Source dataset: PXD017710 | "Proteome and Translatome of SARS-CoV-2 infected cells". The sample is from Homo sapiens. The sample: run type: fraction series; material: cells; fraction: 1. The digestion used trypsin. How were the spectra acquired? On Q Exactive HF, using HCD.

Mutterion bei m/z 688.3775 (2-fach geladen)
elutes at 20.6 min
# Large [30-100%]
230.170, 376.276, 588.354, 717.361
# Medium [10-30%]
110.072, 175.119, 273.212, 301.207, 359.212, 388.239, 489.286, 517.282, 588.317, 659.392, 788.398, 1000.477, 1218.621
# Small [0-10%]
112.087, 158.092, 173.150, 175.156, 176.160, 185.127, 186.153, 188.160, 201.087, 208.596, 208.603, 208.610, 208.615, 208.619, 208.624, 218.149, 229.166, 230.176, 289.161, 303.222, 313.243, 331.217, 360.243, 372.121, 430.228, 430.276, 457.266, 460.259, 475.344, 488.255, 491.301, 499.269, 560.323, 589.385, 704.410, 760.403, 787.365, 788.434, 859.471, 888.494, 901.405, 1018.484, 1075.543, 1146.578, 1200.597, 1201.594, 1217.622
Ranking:
  (+229.16)-ASEAEAPDK(+229.16) (confident, 99%)
PTMs: a TMT 6/10/11-plex tag on the N-terminus and a TMT 6/10/11-plex tag on K9; Elemental formula: C53[13C]8H100N12[15N]2O21; Precursor mass error: +0.6 ppm; Explained intensity: 68%; Bonds covered: 8 of 8; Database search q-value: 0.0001; Protein match: CDKN2A-interacting protein (CDKN2AIP, Q9NXV6); Location: 230-238; Order taken from the database: none
Peak annotations: EA internal at 201.087 | cleaved tag at 230.170 | a1 at 273.212 | b1 at 301.207 | a2 at 360.243 | y1 at 376.276 | b2 at 388.239 | a3 at 489.286 | y2 at 491.301 | b3-H2O at 499.269 | b3 at 517.282 | a4 at 560.323 | b4 at 588.317 | y3 at 588.354 | y4 at 659.392 | b5 at 717.361 | a6 at 760.403 | b6 at 788.398 | y5 at 788.434 | y6 at 859.471 | b8 at 1000.477 | y8 at 1075.543